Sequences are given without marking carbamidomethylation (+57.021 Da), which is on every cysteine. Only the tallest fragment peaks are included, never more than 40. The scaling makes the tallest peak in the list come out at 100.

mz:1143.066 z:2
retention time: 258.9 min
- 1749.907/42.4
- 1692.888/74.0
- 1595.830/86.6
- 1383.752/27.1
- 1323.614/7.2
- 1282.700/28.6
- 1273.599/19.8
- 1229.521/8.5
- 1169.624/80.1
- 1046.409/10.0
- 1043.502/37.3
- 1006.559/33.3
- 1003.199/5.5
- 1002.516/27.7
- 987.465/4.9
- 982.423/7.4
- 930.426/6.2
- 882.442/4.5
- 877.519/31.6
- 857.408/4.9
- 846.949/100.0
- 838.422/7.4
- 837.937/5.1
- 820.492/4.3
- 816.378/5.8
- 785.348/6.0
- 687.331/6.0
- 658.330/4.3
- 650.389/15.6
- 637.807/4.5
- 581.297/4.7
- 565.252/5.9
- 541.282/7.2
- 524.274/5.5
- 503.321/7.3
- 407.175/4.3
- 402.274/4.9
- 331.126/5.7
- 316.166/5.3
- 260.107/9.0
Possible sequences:
  VCFEGPPDTLYEGGIFTAALK 99%
Modified residues: only the fixed ones; Chemical formula: C105H157N23O32S; Theoretical neutral mass: 2284.1086 Da; Bonds covered: 14 of 20; Measured neutral mass: 2284.117 Da
Fragment annotation: {"402.274": "y4", "503.321": "y5", "650.389": "y6", "820.492": "y8", "877.519": "y9", "1006.559": "y10", "1169.624": "y11", "1282.700": "y12", "1383.752": "y13", "1595.830": "y15", "1692.888": "y16", "846.949": "y16++", "1749.907": "y17", "260.107": "b2", "407.175": "b3", "837.937": "y16-H2O++", "524.274": "int. PPDTL"}

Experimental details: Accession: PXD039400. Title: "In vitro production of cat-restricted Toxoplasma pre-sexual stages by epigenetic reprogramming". The study covers Homo sapiens and Toxoplasma gondii RH. Sample details: strain: RH AP2XII-1 mAID / AP2XI-2 mAID; material: infected human foreskin fibroblast cells; genotype: AP2XII-1 and AP2XI-2 conditional double knockdown (auxin-inducible degron); treatment: indole-3-acetic acid (AP2 depletion); time: 48 h; medium: DMEM with 10% fetal bovine serum. Peptides were generated by digestion with trypsin. The instrument used was Q Exactive HF.